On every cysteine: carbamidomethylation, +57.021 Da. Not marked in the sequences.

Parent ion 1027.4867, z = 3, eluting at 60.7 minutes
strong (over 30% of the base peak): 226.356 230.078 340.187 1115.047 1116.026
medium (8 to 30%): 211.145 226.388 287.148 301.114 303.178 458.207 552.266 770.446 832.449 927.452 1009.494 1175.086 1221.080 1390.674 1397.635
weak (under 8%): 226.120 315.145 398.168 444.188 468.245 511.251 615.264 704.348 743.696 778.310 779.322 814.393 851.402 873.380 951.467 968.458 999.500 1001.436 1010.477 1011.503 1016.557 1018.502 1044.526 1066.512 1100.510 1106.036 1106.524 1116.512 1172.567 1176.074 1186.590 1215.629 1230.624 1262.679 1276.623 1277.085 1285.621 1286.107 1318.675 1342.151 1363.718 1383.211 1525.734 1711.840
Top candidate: (carb)-EGAPIEPDPPVSHWKPEAVQYYEDGAR (0.85)
Modified residues: carbamylation on the N-terminus | Mass error: +2.3 ppm | Matched intensity: 60% | Cleavages seen: 16 of 26 | Protein: Serine/threonine-protein phosphatase PGAM5, mitochondrial (PGAM5, Q96HS1) | Organism: Homo sapiens
Peak labels: 1115.047 = y19++, 340.187 = int PIE, 230.078 = b2, 1221.080 = y21++, 1397.635 = y12, 1390.674 = y24++, 303.178 = y3, 301.114 = b3, 927.452 = y24+++, 211.145 = int PI, 1009.494 = y17-NH3++, 552.266 = int PIEPD, 1285.621 = y22++, 1277.085 = y22-NH3++, 1106.524 = y19-NH3++, 1172.567 = y20++, 1525.734 = y13, 1001.436 = y8, 1711.840 = y14, 1106.036 = y19-H2O++, 873.380 = y7, 511.251 = b5, 968.458 = y16++, 226.120 = int GAP, 1100.510 = y9, 1342.151 = y23++, 398.168 = b4, 1066.512 = y18++

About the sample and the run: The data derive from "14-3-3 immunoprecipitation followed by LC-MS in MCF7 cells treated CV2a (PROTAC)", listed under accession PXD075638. Taxon: Homo sapiens. Experimental condition: strain: MCF7; material: cells; extract: pan-14-3-3 immunoprecipitation. The protease here was trypsin. The fragmentation method was HCD, and the measurements were made on Orbitrap Exploris 480.